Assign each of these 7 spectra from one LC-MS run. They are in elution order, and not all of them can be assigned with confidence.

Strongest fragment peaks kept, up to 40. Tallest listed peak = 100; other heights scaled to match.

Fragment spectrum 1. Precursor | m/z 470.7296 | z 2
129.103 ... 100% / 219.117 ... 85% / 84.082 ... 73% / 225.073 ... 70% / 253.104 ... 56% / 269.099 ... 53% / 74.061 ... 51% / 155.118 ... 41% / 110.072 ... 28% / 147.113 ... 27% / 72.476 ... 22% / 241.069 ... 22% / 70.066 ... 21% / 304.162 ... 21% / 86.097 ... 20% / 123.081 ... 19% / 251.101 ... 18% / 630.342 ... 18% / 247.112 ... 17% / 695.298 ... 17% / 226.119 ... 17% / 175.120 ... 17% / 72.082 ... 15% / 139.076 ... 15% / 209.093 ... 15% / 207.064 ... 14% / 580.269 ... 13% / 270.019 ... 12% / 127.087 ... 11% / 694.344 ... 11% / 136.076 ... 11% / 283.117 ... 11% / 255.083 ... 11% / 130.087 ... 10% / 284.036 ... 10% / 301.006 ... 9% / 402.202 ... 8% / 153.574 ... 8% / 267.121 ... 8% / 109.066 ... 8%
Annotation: 72.082 (V immonium), 74.061 (T immonium), 84.082 (K-NH3 immonium), 129.103 (y_1-H2O+), 130.087 (y_1-NH3+), 147.113 (y_1+), 219.117 (a_2+), 247.112 (b_2+), 630.342 (y_6-CH4SO+), 694.344 (y_6+)
Peptide candidates: {"M(ox)VAETM(ox)VK": "90%"}
Calculated monoisotopic mass: 939.4405 Da; Precursor error: +4.4 ppm; Protein match: Penicillin-binding protein activator LpoB (NITMOv2_3177, A0A0K2GF46); Neutral mass: 939.445 Da

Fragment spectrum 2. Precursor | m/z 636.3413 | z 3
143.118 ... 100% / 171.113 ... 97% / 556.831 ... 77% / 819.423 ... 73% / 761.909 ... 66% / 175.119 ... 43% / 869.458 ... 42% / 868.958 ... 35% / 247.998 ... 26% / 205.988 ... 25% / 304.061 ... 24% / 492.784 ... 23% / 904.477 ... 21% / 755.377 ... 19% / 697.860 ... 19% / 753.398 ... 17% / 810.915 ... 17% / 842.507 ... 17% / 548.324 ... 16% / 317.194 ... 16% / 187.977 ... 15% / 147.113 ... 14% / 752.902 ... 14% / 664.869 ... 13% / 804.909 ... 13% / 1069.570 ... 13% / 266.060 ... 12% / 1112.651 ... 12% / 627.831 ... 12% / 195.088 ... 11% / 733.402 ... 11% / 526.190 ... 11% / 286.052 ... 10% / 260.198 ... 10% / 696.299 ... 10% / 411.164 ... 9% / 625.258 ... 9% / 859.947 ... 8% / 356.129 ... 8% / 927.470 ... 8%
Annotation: 143.118 (a_2+), 147.113 (y_1+), 171.113 (b_2+), 195.088 (internal-GH), 260.198 (y_2+), 411.164 (internal-DGHT), 548.324 (y_9-NH3++), 556.831 (y_9++), 664.869 (y_11++), 733.402 (y_12++), 752.902 (y_13-H2O++), 753.398 (y_13-NH3++), 761.909 (y_13++), 810.915 (y_14-NH3++), 819.423 (y_14++), 842.507 (y_7+), 859.947 (y_15-H2O++), 868.958 (y_15++), 869.458 (y_15++ iso1), 904.477 (y_16++), 1112.651 (y_9+)
Peptide candidates: {"VAVDGHTDNRPIRSELK": "99%"}
Calculated monoisotopic mass: 1906.0021 Da; Precursor error: -0.0 ppm; Protein match: Putative Outer membrane protein, OmpA/MotB family (NITMOv2_0198, A0A0K2G6R5); Neutral mass: 1906.002 Da

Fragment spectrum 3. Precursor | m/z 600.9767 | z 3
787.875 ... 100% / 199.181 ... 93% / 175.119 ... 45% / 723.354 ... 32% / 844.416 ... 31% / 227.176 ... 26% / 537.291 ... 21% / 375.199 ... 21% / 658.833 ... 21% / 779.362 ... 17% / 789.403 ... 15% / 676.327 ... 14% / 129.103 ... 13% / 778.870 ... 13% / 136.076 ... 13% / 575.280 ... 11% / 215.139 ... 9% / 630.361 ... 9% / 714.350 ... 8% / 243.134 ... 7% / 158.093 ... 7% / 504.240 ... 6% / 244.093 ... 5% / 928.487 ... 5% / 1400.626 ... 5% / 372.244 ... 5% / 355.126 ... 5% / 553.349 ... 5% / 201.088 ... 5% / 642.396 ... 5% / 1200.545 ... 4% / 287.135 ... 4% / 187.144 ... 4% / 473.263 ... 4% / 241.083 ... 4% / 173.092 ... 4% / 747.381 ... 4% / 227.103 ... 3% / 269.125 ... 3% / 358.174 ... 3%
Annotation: 158.093 (y_1-NH3+), 173.092 (internal-TA), 175.119 (y_1+), 187.144 (internal-LT-CO), 199.181 (a_2+), 201.088 (internal-AE), 215.139 (internal-LT), 227.176 (b_2+), 243.134 (internal-LE), 244.093 (internal-EN), 287.135 (y_2-NH3+), 358.174 (y_3-NH3+), 375.199 (y_3+), 473.263 (y_8++), 504.240 (y_4+), 537.291 (y_9++), 575.280 (y_5+), 658.833 (y_11++), 676.327 (y_6+), 714.350 (y_12-H2O++), 723.354 (y_12++), 778.870 (y_13-H2O++), 779.362 (y_13-NH3++), 787.875 (y_13++), 844.416 (y_14++), 928.487 (y_8-NH3+)
Peptide candidates: {"LLEENEQRLTAEAER": "99%"}
Calculated monoisotopic mass: 1799.9014 Da; Precursor error: +3.8 ppm; Protein match: ATP synthase subunit b (atpF, A0A0K2GI75); Neutral mass: 1799.908 Da

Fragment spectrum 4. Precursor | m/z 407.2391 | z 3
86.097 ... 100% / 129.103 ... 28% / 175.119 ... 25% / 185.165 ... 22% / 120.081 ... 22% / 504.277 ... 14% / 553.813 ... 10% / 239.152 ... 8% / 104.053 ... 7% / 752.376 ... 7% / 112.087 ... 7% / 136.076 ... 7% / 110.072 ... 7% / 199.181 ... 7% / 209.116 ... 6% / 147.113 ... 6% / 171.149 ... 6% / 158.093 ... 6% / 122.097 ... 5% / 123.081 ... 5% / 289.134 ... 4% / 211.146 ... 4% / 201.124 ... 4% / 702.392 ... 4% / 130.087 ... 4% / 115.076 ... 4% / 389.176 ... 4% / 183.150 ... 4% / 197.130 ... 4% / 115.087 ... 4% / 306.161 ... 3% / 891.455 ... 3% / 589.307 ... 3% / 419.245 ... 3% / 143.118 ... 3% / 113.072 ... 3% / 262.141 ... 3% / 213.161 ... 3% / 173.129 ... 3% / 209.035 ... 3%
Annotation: 86.097 (L/I immonium), 104.053 (M immonium), 112.087 (R-NH3 immonium), 120.081 (F immonium), 158.093 (y_1-NH3+), 175.119 (y_1+), 185.165 (a_2+), 213.161 (b_2+), 289.134 (y_2-NH3+), 306.161 (y_2+), 419.245 (y_3+), 504.277 (y_8++), 553.813 (y_9++), 752.376 (y_6+), 891.455 (y_7-NH3+)
Peptide candidates: {"LVVRGEFLMR": "99%"}
Calculated monoisotopic mass: 1218.6907 Da; Precursor error: +3.9 ppm; Protein match: Large ribosomal subunit protein uL16 (rplP, A0A0K2G9J2); Neutral mass: 1218.695 Da

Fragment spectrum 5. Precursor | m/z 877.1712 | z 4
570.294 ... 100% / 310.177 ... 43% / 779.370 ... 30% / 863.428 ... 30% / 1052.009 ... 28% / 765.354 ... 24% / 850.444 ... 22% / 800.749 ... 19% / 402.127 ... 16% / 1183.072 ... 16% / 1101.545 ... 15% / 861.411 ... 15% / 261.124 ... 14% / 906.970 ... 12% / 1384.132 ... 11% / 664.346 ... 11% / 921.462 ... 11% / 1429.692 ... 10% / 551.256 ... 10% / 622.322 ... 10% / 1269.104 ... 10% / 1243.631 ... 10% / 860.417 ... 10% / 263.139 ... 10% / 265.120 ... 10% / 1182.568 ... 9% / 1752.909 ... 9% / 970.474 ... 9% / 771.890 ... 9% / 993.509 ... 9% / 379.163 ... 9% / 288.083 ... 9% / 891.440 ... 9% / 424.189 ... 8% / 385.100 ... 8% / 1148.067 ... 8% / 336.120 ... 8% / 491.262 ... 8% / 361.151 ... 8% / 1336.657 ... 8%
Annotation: 288.083 (internal-DGD), 310.177 (y_2+), 336.120 (internal-GDY), 402.127 (internal-NDGD), 424.189 (internal-PYY), 570.294 (y_4+), 891.440 (y_22+++), 906.970 (y_14++), 1148.067 (y_19++), 1336.657 (y_22++)
Peptide candidates: {"GINDGDYVYVDGNPVDRPYRGWKPSDPYYK": "60%"}
Neutral mass: 3504.656 Da

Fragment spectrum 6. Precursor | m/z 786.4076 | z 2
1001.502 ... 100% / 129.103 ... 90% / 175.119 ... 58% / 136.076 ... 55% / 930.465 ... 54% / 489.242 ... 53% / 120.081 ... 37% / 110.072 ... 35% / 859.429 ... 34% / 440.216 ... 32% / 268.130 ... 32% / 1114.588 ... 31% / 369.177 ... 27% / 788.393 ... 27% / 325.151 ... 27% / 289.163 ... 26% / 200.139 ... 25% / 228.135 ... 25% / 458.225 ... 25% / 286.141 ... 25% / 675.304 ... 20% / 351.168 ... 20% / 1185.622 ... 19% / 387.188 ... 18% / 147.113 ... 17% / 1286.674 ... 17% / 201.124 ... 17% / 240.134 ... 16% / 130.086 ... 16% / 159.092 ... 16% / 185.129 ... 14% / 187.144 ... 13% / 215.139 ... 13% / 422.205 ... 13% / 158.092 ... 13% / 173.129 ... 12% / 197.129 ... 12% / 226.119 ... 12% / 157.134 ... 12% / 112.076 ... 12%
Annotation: 158.092 (y_1-NH3+), 175.119 (y_1+), 228.135 (internal-GLG), 240.134 (b_3-H2O+), 369.177 (b_4-H2O+), 387.188 (b_4+), 440.216 (b_5-H2O+), 458.225 (b_5+), 1114.588 (y_11+), 1185.622 (y_12+)
Peptide candidates: {"GTVEAVTEGLGGQPTR": "60%"}
Neutral mass: 1570.801 Da

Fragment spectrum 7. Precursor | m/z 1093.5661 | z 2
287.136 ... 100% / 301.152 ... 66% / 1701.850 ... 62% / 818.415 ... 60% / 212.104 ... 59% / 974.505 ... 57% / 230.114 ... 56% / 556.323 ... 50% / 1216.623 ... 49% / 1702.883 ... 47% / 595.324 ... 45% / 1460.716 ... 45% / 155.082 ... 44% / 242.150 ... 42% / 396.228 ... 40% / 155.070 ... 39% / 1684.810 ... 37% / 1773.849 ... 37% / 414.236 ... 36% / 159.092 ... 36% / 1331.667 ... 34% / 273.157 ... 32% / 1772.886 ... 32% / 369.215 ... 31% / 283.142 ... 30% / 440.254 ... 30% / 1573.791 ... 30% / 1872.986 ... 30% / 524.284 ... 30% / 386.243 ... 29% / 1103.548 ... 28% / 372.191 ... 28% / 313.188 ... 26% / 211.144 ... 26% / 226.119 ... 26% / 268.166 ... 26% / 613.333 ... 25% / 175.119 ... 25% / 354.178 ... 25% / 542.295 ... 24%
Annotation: 155.082 (b_2-H2O+), 211.144 (internal-LP), 212.104 (b_3-H2O+), 230.114 (b_3+), 242.150 (internal-GAL), 268.166 (internal-LPG), 273.157 (a_4+), 283.142 (b_4-H2O+), 287.136 (y_3+), 301.152 (b_4+), 313.188 (internal-GALA), 386.243 (a_5+), 396.228 (b_5-H2O+), 414.236 (b_5+), 524.284 (b_7-H2O+), 542.295 (b_7+), 556.323 (y_5+), 595.324 (b_8-H2O+), 613.333 (b_8+), 818.415 (y_7+), 974.505 (y_9+), 1103.548 (y_10+), 1331.667 (y_12+), 1460.716 (y_13+), 1573.791 (y_14+), 1684.810 (y_16-NH3+), 1701.850 (y_16+), 1772.886 (y_17+)
Peptide candidates: {"ATGALAGAIEDLEGVFDRLPGN": "99%"}
Calculated monoisotopic mass: 2185.1015 Da; Precursor error: +7.4 ppm; Protein match: Putative membrane protein (NITMOv2_3347, A0A0K2GFV9); Neutral mass: 2185.118 Da

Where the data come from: The sample was sourced from Nitrospira moscoviensis. Sample details: strain: M-1; genome: NZ_CP011801.1; material: cells; medium: NOB mineral salts medium with nitrite; setting: membrane bioreactor, steady state; extract: membrane protein fraction (DDM solubilised). The proteins had been digested by trypsin. Analysis was carried out on Q Exactive.